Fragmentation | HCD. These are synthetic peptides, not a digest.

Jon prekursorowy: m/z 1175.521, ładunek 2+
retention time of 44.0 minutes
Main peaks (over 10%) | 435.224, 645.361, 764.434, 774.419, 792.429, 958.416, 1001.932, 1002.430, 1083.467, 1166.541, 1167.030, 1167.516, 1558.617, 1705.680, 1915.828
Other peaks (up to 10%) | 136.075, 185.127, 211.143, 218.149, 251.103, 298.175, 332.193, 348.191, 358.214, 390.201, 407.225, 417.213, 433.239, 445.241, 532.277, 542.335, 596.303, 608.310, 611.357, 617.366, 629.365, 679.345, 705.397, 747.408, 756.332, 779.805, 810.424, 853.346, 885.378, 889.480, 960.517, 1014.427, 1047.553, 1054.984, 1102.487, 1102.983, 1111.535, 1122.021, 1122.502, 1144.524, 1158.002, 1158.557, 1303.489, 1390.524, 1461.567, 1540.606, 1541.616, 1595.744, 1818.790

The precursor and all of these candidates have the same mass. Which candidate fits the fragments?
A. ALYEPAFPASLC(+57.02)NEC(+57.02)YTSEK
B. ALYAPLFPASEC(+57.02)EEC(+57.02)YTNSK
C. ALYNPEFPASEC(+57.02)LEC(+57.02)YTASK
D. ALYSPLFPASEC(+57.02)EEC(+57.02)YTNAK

Answer: D (ALYSPLFPASEC(+57.02)EEC(+57.02)YTNAK).

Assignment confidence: 0.99
Interpreted peaks:
- y2, 218.149
- y3, 332.193
- y4, 433.239
- y5, 596.303
- y6, 756.332
- y7, 885.378
- y8, 1014.427
- y10, 1303.489
- y11, 1390.524
- y12, 1461.567
- y13, 1558.617
- y13²⁺, 779.805
- y14, 1705.680
- y14²⁺, 853.346
- y15, 1818.790
- y16, 1915.828
- y16²⁺, 958.416
- y17²⁺, 1001.932
- y18²⁺, 1083.467
- b2, 185.127
- b3, 348.191
- b4, 435.224
- b5, 532.277
- b6, 645.361
- b7, 792.429
- b8, 889.480
- b9, 960.517
- b10, 1047.553
- y13-H2O, 1540.606
- b4-H2O, 417.213
- b7-H2O, 774.419
- a6, 617.366
- a7, 764.434
- internal PL, 211.143
- internal YS, 251.103
- internal SPL, 298.175
- internal PLF, 358.214
- internal SPLF, 445.241
- imm. Y, 136.075
- y17²⁺+i, 1002.430
- y13-H2O+i, 1541.616